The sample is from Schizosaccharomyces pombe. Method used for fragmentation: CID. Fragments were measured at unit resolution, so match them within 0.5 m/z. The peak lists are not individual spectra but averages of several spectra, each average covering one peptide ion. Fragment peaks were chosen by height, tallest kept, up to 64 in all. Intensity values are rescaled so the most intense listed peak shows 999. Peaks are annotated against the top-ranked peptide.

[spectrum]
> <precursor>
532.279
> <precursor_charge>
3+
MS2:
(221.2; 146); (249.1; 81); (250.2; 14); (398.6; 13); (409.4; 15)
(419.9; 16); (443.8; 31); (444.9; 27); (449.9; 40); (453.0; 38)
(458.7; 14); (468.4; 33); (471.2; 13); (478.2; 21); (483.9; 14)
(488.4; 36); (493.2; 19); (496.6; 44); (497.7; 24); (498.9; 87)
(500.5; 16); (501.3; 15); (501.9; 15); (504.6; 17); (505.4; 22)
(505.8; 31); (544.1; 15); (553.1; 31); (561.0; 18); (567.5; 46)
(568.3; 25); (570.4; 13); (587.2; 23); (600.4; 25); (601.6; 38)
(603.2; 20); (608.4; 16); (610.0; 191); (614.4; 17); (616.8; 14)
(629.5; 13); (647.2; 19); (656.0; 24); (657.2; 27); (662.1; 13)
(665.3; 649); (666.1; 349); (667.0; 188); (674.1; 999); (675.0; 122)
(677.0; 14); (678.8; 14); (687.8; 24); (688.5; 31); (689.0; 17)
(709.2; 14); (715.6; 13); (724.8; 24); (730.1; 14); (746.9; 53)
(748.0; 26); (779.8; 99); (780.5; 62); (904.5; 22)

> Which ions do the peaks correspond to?
221.2 [a2], 249.1 [b2], 453.0 [y8²⁺], 468.4 [y4], 498.9 [y13³⁺], 553.1 [y10²⁺], 567.5 [y5], 610.0 [y11²⁺], 674.1 [y12²⁺], 904.5 [y8]

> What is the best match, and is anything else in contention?
TFQNSISHIVSSFK
Match confidence: confident
Also possible: n/a

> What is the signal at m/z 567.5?
The peak at m/z 567.5 is y5: the last 5 residues (VSSFK), charge 1+.

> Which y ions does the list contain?
y4, y5, y8, y10, y11, y12 and y13.

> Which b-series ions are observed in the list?
b2.

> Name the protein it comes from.
Kinesin-like protein 6 (klp6, O59751), residues 533 to 546.